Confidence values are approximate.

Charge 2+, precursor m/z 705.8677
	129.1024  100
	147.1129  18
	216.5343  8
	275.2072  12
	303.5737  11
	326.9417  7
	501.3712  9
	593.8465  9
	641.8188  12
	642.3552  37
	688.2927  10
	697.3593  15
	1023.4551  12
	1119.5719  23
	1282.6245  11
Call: KYMEENDLLKK
Confidence in the match: 99%
PTMs: none
Formula: C62H103N15O20S
Monoisotopic mass: 1409.7225 Da
Precursor mass error: -1.1 ppm
Intensity explained: 72%
Precursor neutral mass: 1409.721 Da
Peaks accounted for: 129.1024 y1-H2O, 1119.5719 y9, 147.1129 y1, 697.3593 precursor-NH3²⁺, 641.8188 y10²⁺, 1023.4551 b8, 275.2072 y2, 1282.6245 y10, 501.3712 y4

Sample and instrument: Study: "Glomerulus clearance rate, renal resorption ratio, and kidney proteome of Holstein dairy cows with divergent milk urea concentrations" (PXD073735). The sample under study is from Bos taurus. Recorded for this sample: strain: German Holstein; material: kidney cortex and medulla; medium: total mixed ration, 15% crude protein. The sample was digested using trypsin. MS/MS acquired on Q Exactive HF.